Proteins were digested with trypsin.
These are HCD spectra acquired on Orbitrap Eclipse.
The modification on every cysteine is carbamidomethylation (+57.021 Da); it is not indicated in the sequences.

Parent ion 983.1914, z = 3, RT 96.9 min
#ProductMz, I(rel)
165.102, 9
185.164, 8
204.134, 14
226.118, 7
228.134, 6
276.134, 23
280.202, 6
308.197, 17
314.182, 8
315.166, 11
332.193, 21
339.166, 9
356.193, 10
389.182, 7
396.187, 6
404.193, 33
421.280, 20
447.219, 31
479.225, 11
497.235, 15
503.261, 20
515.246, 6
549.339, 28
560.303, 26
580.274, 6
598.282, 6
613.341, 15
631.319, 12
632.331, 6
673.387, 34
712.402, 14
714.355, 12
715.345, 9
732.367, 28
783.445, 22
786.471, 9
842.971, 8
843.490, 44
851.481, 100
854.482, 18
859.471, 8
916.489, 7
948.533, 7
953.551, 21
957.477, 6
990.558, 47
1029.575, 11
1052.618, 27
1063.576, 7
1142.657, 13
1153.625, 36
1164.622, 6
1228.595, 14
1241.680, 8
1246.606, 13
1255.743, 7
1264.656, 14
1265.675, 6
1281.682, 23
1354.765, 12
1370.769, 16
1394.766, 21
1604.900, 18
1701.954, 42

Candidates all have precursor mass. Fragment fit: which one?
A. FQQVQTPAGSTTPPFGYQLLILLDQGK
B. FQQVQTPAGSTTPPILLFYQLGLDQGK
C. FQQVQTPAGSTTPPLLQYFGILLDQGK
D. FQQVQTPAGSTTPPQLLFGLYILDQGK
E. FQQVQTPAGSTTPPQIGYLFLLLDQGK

FQQVQTPAGSTTPPLLQYFGILLDQGK, candidate C. How many b and y ions match? 16 for A, 16 for B, 21 for C, 16 for D and 16 for E.

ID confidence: secure
Identified fragments: 204.134 y_2; 226.118 internal PAG; 228.134 internal QV; 276.134 b_2; 308.197 internal PPL; 314.182 y_3-H2O; 315.166 y_3-NH3; 332.193 y_3; 356.193 internal QQV; 404.193 b_3; 421.280 internal PPLL; 447.219 y_4; 503.261 b_4; 515.246 internal PAGSTT; 549.339 internal PPLLQ; 560.303 y_5; 631.319 b_5; 673.387 y_6; 712.402 internal PPLLQY; 714.355 b_6-H2O; 715.345 b_6-NH3; 732.367 b_6; 786.471 y_7; 842.971 y_15-NH3 2+; 843.490 y_8; 851.481 y_15 2+; 957.477 b_9; 990.558 y_9; 1153.625 y_10; 1228.595 b_12-H2O; 1246.606 b_12; 1264.656 y_11-NH3; 1281.682 y_11; 1394.766 y_12; 1604.900 y_14; 1701.954 y_15